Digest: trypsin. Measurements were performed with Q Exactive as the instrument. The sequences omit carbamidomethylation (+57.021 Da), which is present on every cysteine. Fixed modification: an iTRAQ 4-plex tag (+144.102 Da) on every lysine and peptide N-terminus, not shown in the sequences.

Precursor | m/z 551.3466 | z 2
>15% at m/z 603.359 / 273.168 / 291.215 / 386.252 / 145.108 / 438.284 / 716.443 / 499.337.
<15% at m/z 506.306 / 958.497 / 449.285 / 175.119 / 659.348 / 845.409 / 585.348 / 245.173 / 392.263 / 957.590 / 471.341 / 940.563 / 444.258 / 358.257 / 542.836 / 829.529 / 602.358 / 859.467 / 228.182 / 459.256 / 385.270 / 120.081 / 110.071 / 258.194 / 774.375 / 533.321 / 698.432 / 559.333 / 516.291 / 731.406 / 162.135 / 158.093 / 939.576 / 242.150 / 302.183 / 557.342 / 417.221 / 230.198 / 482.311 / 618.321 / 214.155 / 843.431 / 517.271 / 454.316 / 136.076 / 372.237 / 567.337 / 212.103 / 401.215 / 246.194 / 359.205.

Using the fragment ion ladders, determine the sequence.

Neutral precursor mass: 1100.679 Da, from m/z 551.3466 at charge 2+.

The y series goes from the C-terminus, and its starting value is water plus a proton (19.018):
y1 291.215: +272.197 = K(+144.10)
y2 392.263: +101.048 = T
y3 449.285: +57.022 = G
y4 506.306: +57.021 = G
y5 603.359: +97.053 = P
y6 716.443: +113.084 = L/I
y7 829.529: +113.086 = L/I
Step from the last y ion to MH+: 272.16 = Q with the terminal +144.10

Reading the b ions from the N-terminus, with a proton (1.007) as the start:
b1 273.168: +272.161 = Q with the terminal +144.10
b2 386.252: +113.084 = L/I
b3 499.337: +113.085 = L/I

Result: QILPGGTK, 1100.680 Da (calculated). Telling L from I takes more than these masses.

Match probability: 99%
Fragment annotation: 603.359 = y(5); 273.168 = b(1); 291.215 = y(1); 386.252 = b(2); 145.108 = cleaved tag; 716.443 = y(6); 499.337 = b(3); 506.306 = y(4); 449.285 = y(3); 585.348 = y(5)-H2O; 245.173 = a(1); 392.263 = y(2); 471.341 = a(3); 358.257 = a(2); 542.836 = precursor-NH3++; 829.529 = y(7); 698.432 = y(6)-H2O; 302.183 = y(5)++; 482.311 = b(3)-NH3; 212.103 = int. PGG